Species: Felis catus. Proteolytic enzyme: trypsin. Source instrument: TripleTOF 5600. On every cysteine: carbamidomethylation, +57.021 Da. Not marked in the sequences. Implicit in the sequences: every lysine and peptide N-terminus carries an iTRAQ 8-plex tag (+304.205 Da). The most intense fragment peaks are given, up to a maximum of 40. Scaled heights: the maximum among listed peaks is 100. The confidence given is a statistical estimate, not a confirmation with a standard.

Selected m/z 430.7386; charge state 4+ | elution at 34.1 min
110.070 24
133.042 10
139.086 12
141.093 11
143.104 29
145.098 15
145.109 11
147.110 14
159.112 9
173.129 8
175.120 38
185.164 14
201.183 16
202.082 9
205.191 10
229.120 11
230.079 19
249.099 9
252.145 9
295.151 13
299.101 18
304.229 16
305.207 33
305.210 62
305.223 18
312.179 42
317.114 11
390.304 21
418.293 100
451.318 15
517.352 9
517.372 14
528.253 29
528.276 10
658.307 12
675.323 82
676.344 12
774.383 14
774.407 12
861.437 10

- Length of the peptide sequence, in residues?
  12 amino acid residues.

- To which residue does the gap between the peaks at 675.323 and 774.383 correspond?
  Difference 99.060, in line with valine (V) (residue mass 99.068).

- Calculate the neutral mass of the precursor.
  That works out to 1718.925 Da: (m/z − 1.00728) × 4.

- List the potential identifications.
  IVLDNSVFSEHR
Chance of being right: 99%

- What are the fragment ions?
  y1: 175.120
y2: 312.179
y4: 528.253
y5: 675.323
y6: 774.383
y7: 861.437
b1: 418.293
b2: 517.372
y2-NH3: 295.151
y5-NH3: 658.307
a1: 390.304
internal NS: 202.082
internal LD: 229.120
internal DN: 230.079
immonium H: 110.070

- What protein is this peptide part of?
  Clathrin heavy chain (CLTCL1, A0ABI8A1B6), residues 1011 to 1022 (shared; other genes: 1).

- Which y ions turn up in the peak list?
  y1, y2, y4, y5, y6 and y7.

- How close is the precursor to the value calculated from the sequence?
  Computed m/z 430.7387, giving -0.3 ppm error.

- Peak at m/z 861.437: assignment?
  m/z: 861.437 | Ion: y7 | Description: the last 7 residues (SVFSEHR), charge 1+